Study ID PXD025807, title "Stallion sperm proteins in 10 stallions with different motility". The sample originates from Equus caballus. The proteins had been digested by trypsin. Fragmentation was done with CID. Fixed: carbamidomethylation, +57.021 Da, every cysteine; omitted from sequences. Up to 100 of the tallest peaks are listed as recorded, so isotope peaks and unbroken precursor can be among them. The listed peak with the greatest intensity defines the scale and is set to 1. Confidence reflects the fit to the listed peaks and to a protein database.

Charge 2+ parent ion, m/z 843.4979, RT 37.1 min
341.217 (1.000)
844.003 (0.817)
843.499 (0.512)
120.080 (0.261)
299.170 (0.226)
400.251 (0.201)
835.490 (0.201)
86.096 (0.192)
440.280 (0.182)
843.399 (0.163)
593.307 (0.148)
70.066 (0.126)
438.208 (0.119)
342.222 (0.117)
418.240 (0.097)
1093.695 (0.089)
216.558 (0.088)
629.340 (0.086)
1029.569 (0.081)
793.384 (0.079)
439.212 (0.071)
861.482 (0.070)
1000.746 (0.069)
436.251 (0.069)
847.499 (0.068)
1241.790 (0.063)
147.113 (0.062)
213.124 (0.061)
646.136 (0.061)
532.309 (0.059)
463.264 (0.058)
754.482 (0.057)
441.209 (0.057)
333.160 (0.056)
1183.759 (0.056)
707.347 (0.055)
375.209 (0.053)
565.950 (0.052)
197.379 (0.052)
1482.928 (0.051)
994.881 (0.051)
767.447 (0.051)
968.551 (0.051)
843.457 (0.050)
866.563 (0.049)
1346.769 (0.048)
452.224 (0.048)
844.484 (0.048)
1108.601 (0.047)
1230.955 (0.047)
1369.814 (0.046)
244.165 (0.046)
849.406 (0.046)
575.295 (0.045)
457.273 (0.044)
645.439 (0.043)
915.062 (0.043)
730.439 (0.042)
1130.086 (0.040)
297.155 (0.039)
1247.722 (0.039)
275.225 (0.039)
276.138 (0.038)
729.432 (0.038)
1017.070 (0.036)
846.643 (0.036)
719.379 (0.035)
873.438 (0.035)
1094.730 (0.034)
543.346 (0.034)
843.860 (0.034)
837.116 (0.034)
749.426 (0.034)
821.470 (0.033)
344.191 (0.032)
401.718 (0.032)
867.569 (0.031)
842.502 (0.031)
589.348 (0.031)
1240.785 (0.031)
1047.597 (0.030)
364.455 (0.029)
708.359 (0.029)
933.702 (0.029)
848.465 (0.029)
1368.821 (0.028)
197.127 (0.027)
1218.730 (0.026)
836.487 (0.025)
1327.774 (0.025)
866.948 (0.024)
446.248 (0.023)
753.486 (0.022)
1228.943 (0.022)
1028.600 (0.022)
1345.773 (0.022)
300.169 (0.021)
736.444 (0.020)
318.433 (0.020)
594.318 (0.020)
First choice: FGLGAFNLILSLVPPK (0.99)
Mods: none
Precursor mass error: -6.1 ppm
Backbone bonds with an ion: 11 of 15
Organism: Equus caballus
Measured neutral mass: 1684.981 Da
Stretches of unproven order: F1-L3, L10-L12
Annotation: 70.066 P immonium, 86.096 L/I immonium, 120.080 F immonium, 147.113 y(1), 197.127 internal VP, 244.165 y(2), 299.170 internal GLGA, 300.169 b(3)-H2O, 341.217 y(3), 342.222 y(3) isotope, 375.209 b(4), 440.280 y(4), 446.248 b(5), 575.295 b(6)-H2O, 593.307 b(6), 707.347 b(7), 736.444 y(7)-NH3, 753.486 y(7), 843.499 prec++, 844.003 prec++ isotope, 866.563 y(8), 867.569 y(8) isotope, 1028.600 b(10)-H2O, 1029.569 b(10)-NH3, 1093.695 y(10), 1240.785 y(11), 1327.774 b(13)-H2O, 1345.773 b(13), 1368.821 y(13), 1369.814 y(13) isotope